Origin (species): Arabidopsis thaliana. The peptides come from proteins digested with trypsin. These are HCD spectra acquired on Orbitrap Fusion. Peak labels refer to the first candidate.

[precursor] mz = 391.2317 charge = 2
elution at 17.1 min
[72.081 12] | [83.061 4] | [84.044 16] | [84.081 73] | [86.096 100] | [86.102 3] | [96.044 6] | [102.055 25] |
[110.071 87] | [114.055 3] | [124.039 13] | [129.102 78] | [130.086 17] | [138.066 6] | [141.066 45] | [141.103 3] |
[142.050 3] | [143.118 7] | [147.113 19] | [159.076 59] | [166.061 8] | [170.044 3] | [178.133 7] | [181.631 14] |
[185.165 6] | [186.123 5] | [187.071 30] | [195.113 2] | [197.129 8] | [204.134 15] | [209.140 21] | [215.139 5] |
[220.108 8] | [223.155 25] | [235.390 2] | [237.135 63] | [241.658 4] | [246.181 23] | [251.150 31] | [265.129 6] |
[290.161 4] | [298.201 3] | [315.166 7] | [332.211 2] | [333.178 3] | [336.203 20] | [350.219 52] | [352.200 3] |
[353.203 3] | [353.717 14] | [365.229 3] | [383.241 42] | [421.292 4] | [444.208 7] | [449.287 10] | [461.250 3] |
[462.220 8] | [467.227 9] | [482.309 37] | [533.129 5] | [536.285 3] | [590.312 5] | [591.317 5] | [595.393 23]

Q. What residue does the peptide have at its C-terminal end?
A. K (lysine).

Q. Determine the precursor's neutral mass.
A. M = (m/z − 1.00728) × 2 = 780.449 Da.

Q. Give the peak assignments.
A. y1 147.11, y2 246.18, y3 383.24, y4 482.31, y4 2+ 241.66, y5 595.39, y5 2+ 298.20, b2 187.07, b5 536.29, y1-H2O 129.10, y1-NH3 130.09, y3-H2O 365.23, a2 159.08, internal VH-CO 209.14, internal VH 237.14, internal VHV 336.20, internal LVH 350.22, internal LVHV 449.29, Imm-V 72.08, Imm-K-NH3 84.08, Imm-L/I 86.10, Imm-H 110.07

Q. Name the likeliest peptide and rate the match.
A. (ac)-GSLVHVK, almost certain, 98%
Likely co-fragmented peptide: HLTDLKEEGK (3+), giving y2 204.13, b2 251.15, y3 333.18, b3 352.20, y4 462.22, b4 467.23, y5 590.31